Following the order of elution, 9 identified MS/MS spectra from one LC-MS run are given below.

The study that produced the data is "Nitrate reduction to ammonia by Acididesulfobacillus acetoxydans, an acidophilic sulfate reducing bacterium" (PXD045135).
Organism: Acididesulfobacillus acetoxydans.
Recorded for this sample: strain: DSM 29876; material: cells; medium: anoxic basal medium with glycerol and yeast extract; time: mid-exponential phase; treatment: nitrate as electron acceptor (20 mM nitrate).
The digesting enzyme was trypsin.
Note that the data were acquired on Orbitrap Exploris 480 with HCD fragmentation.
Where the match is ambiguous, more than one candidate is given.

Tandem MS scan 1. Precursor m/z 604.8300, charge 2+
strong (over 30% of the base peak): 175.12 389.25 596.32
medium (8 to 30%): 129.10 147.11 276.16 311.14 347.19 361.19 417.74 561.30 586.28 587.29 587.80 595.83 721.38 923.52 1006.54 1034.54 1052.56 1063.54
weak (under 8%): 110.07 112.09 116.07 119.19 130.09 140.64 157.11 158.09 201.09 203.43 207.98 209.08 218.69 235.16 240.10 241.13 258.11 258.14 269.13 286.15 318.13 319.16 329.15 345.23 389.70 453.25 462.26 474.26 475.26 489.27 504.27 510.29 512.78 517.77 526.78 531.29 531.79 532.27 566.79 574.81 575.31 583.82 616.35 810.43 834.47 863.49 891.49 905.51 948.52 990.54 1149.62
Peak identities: y(1) +R 175.12, y(6) 616.35, y(8) +GH 810.43, y(9) +I 923.52, y(9)++ 462.26, y(10) +E 1052.56, y(10)++ 526.78, b(2) +RE 286.15, b(7) 721.38, b(7)++ 361.19, b(8) +L 834.47, b(8)++ 417.74, b(9) +A 905.51, b(9)++ 453.25, b(10) +E 1034.54, b(10)++ 517.77, y(1)-H2O 157.11, y(1)-NH3 158.09, b(2)-NH3 269.13, b(5)-H2O 575.31, prec-H2O++ 595.83, prec-NH3++ 596.32, internal AE 201.09, imm. H 110.07, imm. R-NH3 112.09
ID: REIGHGALAER (prob. 0.99)
Another precursor seems to contribute: GQHRIEGIGDK (2+), giving y(1) 147.11, y(3) 319.16, y(5) 489.27, b(8) 891.49, b(10) 1063.54

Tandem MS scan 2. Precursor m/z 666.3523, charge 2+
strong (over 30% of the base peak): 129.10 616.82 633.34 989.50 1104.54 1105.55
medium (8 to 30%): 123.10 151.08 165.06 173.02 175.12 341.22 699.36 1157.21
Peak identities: y(1) +R 175.12, y(7) 633.34, y(10) +ENI 989.50, y(11) +D 1104.54, y(12)++ +K 616.82, b(6) 699.36
ID: VKDENISSGAGVR (prob. 0.90)

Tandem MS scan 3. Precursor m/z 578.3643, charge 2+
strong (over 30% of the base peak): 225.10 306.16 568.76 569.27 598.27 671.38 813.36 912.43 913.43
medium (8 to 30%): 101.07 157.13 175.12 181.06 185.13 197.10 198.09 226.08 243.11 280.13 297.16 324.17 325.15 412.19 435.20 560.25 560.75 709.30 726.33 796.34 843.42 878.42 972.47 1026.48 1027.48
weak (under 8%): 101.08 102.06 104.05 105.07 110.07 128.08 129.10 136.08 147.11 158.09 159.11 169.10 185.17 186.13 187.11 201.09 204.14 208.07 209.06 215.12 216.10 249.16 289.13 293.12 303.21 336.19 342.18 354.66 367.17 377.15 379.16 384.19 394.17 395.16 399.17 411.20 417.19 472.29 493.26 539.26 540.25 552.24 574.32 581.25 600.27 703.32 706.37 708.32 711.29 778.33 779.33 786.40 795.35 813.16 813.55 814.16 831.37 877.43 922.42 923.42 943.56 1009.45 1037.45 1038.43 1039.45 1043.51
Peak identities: y(1) +K 147.11, y(2) +G 204.14, y(3) +V 303.21, y(9) 943.56, y(9)++ 472.29, y(1)-H2O 129.10, y(2)-H2O 186.13, y(2)-NH3 187.11, a(2) 185.17
ID: VLDKANIVVGK (prob. 0.90)
Another precursor seems to contribute: QNVSQYEMR (2+), giving y(1) 175.12, b(2) 243.11, y(2) 306.16, b(3) 342.18, y(3) 435.20, y(4) 598.27, y(5) 726.33, y(6) 813.36, y(7) 912.43, y(8) 1026.48

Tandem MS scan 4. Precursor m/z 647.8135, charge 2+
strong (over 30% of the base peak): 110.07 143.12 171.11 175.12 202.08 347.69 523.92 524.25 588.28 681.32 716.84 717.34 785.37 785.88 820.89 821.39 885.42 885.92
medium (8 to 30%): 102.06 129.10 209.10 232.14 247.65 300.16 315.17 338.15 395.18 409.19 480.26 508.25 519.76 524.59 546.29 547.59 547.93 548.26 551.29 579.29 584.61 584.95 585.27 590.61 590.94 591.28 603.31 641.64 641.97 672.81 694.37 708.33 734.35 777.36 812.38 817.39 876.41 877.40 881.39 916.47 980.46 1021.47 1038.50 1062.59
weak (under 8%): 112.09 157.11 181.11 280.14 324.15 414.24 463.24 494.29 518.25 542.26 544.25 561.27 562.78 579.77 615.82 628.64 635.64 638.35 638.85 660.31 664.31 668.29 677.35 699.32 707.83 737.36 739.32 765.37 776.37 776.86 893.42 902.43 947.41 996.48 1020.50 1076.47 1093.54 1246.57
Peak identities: y(6) 546.29, y(7) +G 603.31, y(8) +M 734.35, y(9) +M(ox) 881.39, y(10) +V 980.46, y(11) +I 1093.54, b(2) +SN 202.08, b(3) +I 315.17, b(4) +V 414.24, b(5) +M(ox) 561.27, y(1)-H2O 129.10, y(9)-CH4SO 817.39, b(5)-NH3 544.25, prec-CH4SO++ 615.82
ID: SNIVM(ox)MGPTGSGK (prob. 0.90)
Another precursor seems to contribute: GIEAHAWHGATDAEYRR (3+), giving b(2) 171.11, y(1) 175.12, b(3) 300.16, y(3) 494.29, b(5) 508.25, y(5) 694.37, b(8) 902.43, y(9) 1038.50, b(12) 1246.57

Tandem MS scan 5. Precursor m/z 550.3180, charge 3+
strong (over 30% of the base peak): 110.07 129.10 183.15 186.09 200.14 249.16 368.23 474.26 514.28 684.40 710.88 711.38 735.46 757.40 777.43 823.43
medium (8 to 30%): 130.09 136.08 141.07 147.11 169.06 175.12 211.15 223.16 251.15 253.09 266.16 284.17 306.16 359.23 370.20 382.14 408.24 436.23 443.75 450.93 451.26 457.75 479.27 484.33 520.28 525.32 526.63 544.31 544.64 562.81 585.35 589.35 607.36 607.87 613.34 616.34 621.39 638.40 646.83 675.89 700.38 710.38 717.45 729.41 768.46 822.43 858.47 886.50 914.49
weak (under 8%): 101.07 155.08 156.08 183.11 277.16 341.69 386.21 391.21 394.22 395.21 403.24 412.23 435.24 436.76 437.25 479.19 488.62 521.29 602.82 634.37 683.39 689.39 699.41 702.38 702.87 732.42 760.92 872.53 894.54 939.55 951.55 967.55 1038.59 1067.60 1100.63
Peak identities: y(1) +K 147.11, y(2) +H 284.17, y(3) +Q 412.23, y(4) +I 525.32, y(5) +L 638.40, y(6) +P 735.46, y(6)++ 368.23, y(7) +H 872.53, y(7)++ 436.76, y(9) +LD 1100.63, y(10)++ +I 607.36, y(11)++ +H 675.89, y(11)+++ 450.93, y(12)++ +L 732.42, y(12)+++ 488.62, b(2) +AN 186.09, b(4) +LH 436.23, b(7) +ILD 777.43, b(8) +H 914.49, b(8)++ 457.75, b(10)++ +PL 562.81, b(12)++ +IQ 683.39, y(1)-H2O 129.10, y(1)-NH3 130.09, y(2)-H2O 266.16, y(3)-H2O 394.22, y(3)-NH3 395.21, b(2)-NH3 169.06, a(4) 408.24, a(8) 886.50, prec-H2O+++ 544.31, prec-NH3+++ 544.64, internal HILD 479.27, internal PLIQH 589.35, imm. Q 101.07, imm. H 110.07, y(11)+++ isotope 451.26
ID: ANLHILDHPLIQHK (prob. 0.99)
Another precursor seems to contribute: RTGAQVSGPIPLPTEK (3+), giving b(4) 386.21, y(4) 474.26, b(5) 514.28, b(6) 613.34, y(6) 684.40, b(8) 757.40, y(9) 951.55, y(10) 1038.59

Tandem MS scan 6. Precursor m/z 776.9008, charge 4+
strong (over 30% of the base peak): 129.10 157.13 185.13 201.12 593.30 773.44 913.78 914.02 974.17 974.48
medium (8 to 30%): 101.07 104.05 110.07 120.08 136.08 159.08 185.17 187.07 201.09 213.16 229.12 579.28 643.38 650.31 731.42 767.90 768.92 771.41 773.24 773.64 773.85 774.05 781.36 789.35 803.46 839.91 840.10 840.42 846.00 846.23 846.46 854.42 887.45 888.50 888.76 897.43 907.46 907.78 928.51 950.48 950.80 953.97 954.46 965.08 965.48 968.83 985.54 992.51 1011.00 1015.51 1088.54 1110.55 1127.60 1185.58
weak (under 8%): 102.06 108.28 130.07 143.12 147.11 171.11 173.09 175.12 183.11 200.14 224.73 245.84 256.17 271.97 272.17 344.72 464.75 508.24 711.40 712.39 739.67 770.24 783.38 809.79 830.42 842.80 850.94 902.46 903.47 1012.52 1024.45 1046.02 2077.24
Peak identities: y(1) +R 175.12, y(10) 1088.54, y(11) +P 1185.58, y(11)++ 593.30, y(14)++ +QDH 783.38, y(15)++ +L 839.91, y(16)++ +D 897.43, y(17)++ +L 953.97, y(19)++ +AL 1046.02, y(20)++ +E 1110.55, y(23)+++ +GLK 840.10, y(25)+++ +SD 907.46, y(26)+++ +E 950.48, y(27)+++ +A 974.17, b(2) +AL 185.13, b(3) +A 256.17, y(5)-H2O++ 272.17, a(2) 157.13, imm. Q 101.07, imm. E 102.06, imm. H 110.07, y(23)+++ isotope 840.42, y(17)++ isotope 954.46
ID: ALAESDGLKEALLDLQDHPPGDEETLATR (prob. 0.90)

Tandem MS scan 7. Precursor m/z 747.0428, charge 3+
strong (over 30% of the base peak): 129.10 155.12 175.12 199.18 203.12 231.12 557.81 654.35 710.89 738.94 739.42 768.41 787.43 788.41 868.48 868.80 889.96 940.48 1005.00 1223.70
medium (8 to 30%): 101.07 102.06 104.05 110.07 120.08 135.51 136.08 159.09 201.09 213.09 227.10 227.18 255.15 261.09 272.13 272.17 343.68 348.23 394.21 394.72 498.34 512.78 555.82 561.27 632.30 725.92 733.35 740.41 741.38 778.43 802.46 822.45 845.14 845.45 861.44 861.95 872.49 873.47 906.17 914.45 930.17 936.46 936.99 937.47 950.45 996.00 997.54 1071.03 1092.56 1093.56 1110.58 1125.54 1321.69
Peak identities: y(1) +R 175.12, y(9)++ 512.78, y(11)++ +PW 654.35, y(12)++ +L 710.89, y(13)++ +D 768.41, y(14)++ +W 861.44, y(15)++ +G 889.96, y(16)++ +T 940.48, y(17)++ +E 1005.00, b(2) +VM 231.12, y(17)-H2O++ 996.00, a(2) 203.12, imm. E 102.06, imm. M 104.05, imm. W 159.09, y(14)++ isotope 861.95
ID: VMETGWDLPWPEAAREPVR (prob. 0.98)

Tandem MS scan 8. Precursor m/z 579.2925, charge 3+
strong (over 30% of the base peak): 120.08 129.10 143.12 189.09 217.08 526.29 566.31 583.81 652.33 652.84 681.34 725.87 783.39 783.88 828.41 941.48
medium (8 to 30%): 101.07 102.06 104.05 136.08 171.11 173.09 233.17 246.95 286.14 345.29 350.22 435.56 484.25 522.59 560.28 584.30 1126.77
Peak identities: y(8)++ 526.29, y(9)++ +D 583.81, y(10)++ +H 652.33, y(11)++ +F 725.87, y(11)+++ 484.25, y(12)++ +D 783.39, y(12)+++ 522.59, b(2) +GL 171.11, b(3) +D 286.14, a(2) 143.12, imm. E 102.06, imm. M 104.05, imm. F 120.08
ID: GLDFHDFMTLVRER (prob. 0.90)

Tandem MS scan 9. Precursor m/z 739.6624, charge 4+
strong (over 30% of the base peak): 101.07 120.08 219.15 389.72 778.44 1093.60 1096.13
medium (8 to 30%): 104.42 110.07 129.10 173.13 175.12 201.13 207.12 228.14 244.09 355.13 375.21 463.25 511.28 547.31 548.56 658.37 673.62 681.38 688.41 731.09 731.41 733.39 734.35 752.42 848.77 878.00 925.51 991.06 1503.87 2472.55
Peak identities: y(1) +R 175.12, y(4) +HAQ 511.28, y(6) +GL 681.38, y(7) +P 778.44, y(7)++ 389.72, y(8) +F 925.51, y(8)++ 463.25, y(10) +PA 1093.60, y(10)++ 547.31, y(14) 1503.87, y(14)++ 752.42, y(18)++ 991.06, y(20)++ +PI 1096.13, y(20)+++ 731.09, b(3) +FVQ 375.21, a(2) 219.15, internal SL-CO 173.13, internal SL 201.13, internal VQ 228.14, internal GAD 244.09, imm. Q 101.07, imm. H 110.07, imm. F 120.08
ID: FVQGADFPILNIHPSLLPAFPGLHAQR (prob. 0.90)